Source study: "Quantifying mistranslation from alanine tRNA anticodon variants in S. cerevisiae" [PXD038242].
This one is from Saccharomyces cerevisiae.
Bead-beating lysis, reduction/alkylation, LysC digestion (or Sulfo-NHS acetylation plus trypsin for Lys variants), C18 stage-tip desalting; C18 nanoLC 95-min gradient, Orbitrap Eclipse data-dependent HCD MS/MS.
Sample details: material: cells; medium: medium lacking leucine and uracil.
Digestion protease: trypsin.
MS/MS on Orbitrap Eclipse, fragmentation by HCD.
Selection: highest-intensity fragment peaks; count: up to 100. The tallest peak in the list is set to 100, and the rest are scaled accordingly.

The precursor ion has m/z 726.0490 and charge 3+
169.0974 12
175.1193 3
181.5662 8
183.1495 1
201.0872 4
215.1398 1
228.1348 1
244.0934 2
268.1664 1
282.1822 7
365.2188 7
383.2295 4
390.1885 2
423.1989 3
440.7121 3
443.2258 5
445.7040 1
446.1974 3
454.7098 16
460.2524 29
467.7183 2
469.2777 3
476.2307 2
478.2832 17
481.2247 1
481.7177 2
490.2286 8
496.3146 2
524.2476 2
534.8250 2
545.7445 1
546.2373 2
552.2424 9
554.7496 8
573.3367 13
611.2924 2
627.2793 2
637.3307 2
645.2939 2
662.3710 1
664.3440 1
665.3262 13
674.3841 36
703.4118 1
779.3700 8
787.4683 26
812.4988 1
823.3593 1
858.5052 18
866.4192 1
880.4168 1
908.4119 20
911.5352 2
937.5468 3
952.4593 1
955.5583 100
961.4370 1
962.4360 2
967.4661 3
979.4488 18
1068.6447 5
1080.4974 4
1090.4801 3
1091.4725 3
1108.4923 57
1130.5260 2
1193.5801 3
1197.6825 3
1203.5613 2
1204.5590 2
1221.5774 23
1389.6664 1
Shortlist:
1. K[Acetyl]DHEINEAELPALTLPTSR (fairly high)
2. [Acetyl]-KDHEINEAELPALTLPTSR (very low)
The site of the modification is ambiguous.
Modifications: acetylation on K1
Molecular formula: C94H154N26O33
Calculated mass: 2175.1172 Da
Mass error: +3.7 ppm
Source protein: ATP-dependent RNA helicase HCA4 (HCA4, P20448)
Protein positions: 572-590
Protein's organism: Saccharomyces cerevisiae
Order not fixed by the main ion series: K1-H3, P16-S18
Fragment matches (first sequence):
175.1193 → y1
460.2524 → y4
573.3367 → y5
674.3841 → y6
787.4683 → y7
858.5052 → y8
955.5583 → y9
478.2832 → y9++
1068.6447 → y10
534.8250 → y10++
1197.6825 → y11
423.1989 → b3
552.2424 → b4
665.3262 → b5
779.3700 → b6
390.1885 → b6++
908.4119 → b7
454.7098 → b7++
979.4488 → b8
490.2286 → b8++
1108.4923 → b9
554.7496 → b9++
1221.5774 → b10
611.2924 → b10++
1389.6664 → b12
443.2258 → y4-NH3
937.5468 → y9-H2O
469.2777 → y9-H2O++
445.7040 → b7-H2O++
446.1974 → b7-NH3++
961.4370 → b8-H2O
481.2247 → b8-H2O++
481.7177 → b8-NH3++
1090.4801 → b9-H2O
1091.4725 → b9-NH3
545.7445 → b9-H2O++
546.2373 → b9-NH3++
1203.5613 → b10-H2O
1204.5590 → b10-NH3
524.2476 → a4
637.3307 → a5
880.4168 → a7
1080.4974 → a9
1193.5801 → a10
169.0974 → internal PA
201.0872 → internal EA
215.1398 → internal LT
228.1348 → internal IN
244.0934 → internal NE
282.1822 → internal LPA
383.2295 → internal PALT
496.3146 → internal PALTL